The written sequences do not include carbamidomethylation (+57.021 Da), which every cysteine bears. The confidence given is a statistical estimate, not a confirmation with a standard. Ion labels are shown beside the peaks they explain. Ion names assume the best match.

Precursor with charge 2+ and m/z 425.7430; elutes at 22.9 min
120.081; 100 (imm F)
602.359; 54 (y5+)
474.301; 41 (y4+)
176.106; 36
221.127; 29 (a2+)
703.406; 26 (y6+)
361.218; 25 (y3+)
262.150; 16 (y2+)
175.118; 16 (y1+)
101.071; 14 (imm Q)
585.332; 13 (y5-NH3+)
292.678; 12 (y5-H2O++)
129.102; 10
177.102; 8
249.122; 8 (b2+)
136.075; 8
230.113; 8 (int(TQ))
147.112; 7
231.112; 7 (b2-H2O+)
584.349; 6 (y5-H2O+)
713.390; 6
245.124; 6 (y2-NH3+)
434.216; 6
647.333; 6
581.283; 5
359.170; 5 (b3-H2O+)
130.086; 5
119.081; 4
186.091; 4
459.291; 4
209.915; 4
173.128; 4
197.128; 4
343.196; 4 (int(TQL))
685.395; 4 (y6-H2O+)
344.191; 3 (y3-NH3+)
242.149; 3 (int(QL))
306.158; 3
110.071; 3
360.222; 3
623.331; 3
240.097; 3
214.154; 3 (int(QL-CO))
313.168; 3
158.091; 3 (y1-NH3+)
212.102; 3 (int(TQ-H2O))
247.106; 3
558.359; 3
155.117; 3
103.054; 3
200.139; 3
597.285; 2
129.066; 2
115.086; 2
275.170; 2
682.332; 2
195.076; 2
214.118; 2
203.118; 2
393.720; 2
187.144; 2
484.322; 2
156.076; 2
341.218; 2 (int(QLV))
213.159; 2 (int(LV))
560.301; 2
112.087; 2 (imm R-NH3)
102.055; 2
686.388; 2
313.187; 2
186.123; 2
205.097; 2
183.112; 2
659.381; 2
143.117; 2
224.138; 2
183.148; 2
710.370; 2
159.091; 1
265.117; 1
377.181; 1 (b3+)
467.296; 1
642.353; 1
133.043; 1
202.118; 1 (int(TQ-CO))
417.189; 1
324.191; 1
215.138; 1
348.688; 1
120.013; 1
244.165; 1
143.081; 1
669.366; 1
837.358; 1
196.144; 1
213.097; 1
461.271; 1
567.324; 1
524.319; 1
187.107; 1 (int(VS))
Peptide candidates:
* FTQLVSR (prob. 99%)
Molecular formula: C38H63N11O11; Monoisotopic mass: 849.4709 Da; Error: +0.7 ppm; Intensity explained: 65%; Bonds covered: 6 of 6; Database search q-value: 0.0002; From protein: Uncharacterized protein LOC116287609 (LOC116287609, A0A6P8HCB1); Location: 268-274; Measured neutral mass: 849.471 Da; Order not fixed by the main ion series: none
Probably co-isolated: KPLAGQTFQMR [z=3] - y2+ 306.16, y3+ 434.22, b5+ 467.30, y4+ 581.28, y5+ 682.33

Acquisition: The sample derives from Actinia fragacea. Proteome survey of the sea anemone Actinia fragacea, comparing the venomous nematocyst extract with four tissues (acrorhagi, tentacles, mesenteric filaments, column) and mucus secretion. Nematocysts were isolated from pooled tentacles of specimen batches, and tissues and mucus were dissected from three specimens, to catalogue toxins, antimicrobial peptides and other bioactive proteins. The sample: extract: SDT buffer protein extract, trypsin digest. Cleaved with trypsin. Acquisition instrument: Q Exactive HF.